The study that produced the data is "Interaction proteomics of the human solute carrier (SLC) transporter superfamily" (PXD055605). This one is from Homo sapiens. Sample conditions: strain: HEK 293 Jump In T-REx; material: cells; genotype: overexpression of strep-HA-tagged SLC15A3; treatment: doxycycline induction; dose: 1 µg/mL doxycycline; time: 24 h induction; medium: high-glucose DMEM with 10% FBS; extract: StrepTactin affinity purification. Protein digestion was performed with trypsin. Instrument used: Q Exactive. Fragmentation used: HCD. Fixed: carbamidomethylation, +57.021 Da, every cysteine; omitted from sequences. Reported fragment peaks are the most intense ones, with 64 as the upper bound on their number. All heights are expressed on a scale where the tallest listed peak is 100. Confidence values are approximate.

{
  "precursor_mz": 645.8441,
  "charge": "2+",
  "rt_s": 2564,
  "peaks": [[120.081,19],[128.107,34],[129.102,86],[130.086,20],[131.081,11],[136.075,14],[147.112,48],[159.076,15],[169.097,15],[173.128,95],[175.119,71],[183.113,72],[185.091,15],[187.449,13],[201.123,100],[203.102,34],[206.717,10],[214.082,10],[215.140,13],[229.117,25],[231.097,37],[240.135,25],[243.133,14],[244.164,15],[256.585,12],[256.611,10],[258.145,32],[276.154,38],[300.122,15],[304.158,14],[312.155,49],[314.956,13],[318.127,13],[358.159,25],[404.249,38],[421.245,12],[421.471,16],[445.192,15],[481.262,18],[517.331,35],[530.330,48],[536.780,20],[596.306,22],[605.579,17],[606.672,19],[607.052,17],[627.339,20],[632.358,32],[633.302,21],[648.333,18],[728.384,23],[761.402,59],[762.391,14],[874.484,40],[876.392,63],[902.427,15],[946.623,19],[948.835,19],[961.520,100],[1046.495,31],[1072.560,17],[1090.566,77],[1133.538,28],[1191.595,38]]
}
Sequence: VTESIEDIKEK
Chance of being right: 0.99
Monoisotopic mass: 1289.6715 Da
Error: +1.7 ppm
Bond coverage: 10 of 10
Observed mass: 1289.674 Da
Annotated peaks:
129.102 y1-H2O
130.086 y1-NH3
147.112 y1
173.128 a2
183.113 b2-H2O
201.123 b2
203.102 int. TE-CO
215.140 int. IE-CO
229.117 int. DI
231.097 int. TE
243.133 int. IE
258.145 y2-H2O
276.154 y2
312.155 b3-H2O
318.127 int. TES
358.159 int. IED
404.249 y3
445.192 int. SIED
481.262 y8²⁺
517.331 y4
536.780 y9-H2O²⁺
596.306 y10²⁺
632.358 y5
761.402 y6
874.484 y7
961.520 y8
1090.566 y9
1191.595 y10